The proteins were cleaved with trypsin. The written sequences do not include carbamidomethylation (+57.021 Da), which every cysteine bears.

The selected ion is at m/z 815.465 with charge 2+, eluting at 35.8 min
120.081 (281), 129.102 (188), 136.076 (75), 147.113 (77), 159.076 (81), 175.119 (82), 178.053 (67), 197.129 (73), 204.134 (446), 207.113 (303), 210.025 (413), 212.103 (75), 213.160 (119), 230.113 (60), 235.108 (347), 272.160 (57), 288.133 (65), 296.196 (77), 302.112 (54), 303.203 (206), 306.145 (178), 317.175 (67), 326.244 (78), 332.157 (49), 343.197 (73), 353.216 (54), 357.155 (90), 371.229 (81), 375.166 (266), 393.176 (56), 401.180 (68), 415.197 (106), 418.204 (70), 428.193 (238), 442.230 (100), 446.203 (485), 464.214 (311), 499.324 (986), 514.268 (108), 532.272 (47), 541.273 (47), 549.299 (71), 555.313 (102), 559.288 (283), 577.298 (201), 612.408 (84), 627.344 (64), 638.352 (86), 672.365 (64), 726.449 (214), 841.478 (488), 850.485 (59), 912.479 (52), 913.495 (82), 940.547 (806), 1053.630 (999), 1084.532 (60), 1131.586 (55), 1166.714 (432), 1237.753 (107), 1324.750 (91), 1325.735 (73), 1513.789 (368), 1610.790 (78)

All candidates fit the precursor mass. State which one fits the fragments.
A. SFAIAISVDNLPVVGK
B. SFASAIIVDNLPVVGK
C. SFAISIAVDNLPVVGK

Which one? B, SFASAIIVDNLPVVGK. The matched b and y ions number 11 for A, 16 for B and 11 for C.

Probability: 99%
Interpreted peaks:
- 120.08: immonium F
- 129.10: y1-H2O+
- 147.11: y1+
- 159.08: internal AS
- 197.13: internal PV
- 204.13: y2+
- 207.11: a2+
- 212.10: internal ASA-H2O
- 213.16: internal IV
- 230.11: internal ASA
- 235.11: b2+
- 272.16: internal SAI
- 288.13: b3-H2O+
- 296.20: internal PVV
- 303.20: y3+
- 306.15: b3+
- 326.24: internal IIV
- 343.20: internal ASAI
- 353.22: internal PVVG
- 375.17: b4-H2O+
- 393.18: b4+
- 442.23: internal IVDN
- 446.20: b5-H2O+
- 464.21: b5+
- 499.32: y5+
- 549.30: a6+
- 559.29: b6-H2O+
- 577.30: b6+
- 612.41: y6+
- 726.45: y7+
- 841.48: y8+
- 940.55: y9+
- 1053.63: y10+
- 1166.71: y11+
- 1237.75: y12+